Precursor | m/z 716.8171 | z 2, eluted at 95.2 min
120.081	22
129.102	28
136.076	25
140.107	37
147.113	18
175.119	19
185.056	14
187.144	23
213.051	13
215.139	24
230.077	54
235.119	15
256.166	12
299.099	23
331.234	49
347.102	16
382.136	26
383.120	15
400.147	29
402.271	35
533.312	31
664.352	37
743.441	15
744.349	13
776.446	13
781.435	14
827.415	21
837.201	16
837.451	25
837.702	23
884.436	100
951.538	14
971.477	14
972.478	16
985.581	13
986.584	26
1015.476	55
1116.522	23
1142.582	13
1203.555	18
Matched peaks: y1 = 147.113, y2 = 331.234, y3 = 402.271, y4 = 533.312, y5 = 664.352, y6 = 827.415, y7 = 884.436, y8 = 1015.476, y9 = 1116.522, y10 = 1203.555, b2 = 230.077, y1-18 = 129.102, b2-17 = 213.051, b3-18 = 299.099, b4-18 = 400.147, internal AK(+56.03) = 256.166, Imm-Y = 136.076
Likeliest peptide: DNSTMGYMMAK(+56.03)K 0.90
Mods: propionylation on K11 | Molecular formula: C59H97N15O20S3 | Monoisotopic mass: 1431.6196 Da | Precursor mass error: +0.0 ppm | Cleavages seen: 10 of 11 | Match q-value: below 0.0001 | Order taken from the database: D1-N2

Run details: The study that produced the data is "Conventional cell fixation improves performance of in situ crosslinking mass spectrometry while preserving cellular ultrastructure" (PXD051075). The study's record names Escherichia coli and Homo sapiens. Experimental condition: strain: A549; material: cells; treatment: no fixation; dose: 1 mM labeling reagent; time: 30 min labeling; medium: Ham's F-12K with 10% FBS. The digest was prepared with trypsin. Which instrument and fragmentation? Orbitrap Eclipse and HCD.